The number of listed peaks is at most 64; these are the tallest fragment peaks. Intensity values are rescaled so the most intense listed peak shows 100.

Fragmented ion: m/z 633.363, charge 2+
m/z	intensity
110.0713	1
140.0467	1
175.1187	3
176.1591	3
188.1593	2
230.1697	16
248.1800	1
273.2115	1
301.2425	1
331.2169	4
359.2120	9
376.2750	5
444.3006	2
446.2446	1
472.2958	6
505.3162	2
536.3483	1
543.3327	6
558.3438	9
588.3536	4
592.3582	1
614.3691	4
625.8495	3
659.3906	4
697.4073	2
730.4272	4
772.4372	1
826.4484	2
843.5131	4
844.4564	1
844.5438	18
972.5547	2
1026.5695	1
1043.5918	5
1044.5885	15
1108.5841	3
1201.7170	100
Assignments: y1 376.2750, y2 505.3162, b1 359.2120, b2 472.2958, b3 543.3327, b4 614.3691, y3-CH4SO 588.3536, y4-CH4SO 659.3906, y5-CH4SO 730.4272, y6-CH4SO 843.5131, b5-CH4SO 697.4073, b6-CH4SO 826.4484, a1 331.2169, a2 444.3006, tag ion 230.1697
Peptide call: [TMT6plex]-ELAAM[Oxidation]EK[TMT6plex]
Reliability: 0.99
Could also be: nothing close
Modifications: a TMT 6/10/11-plex tag on the N-terminus, oxidation on M5 and a TMT 6/10/11-plex tag on K7; Intensity explained: 29%; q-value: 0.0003; Protein match: Tropomyosin (NEMVEDRAFT_v1g210012, A7SC63); Location: 28-34; Stretches of unproven order: none

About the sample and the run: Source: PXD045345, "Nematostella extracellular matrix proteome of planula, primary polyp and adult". The analysed material came from Nematostella vectensis. Digestion: trypsin. The instrument used was Q Exactive.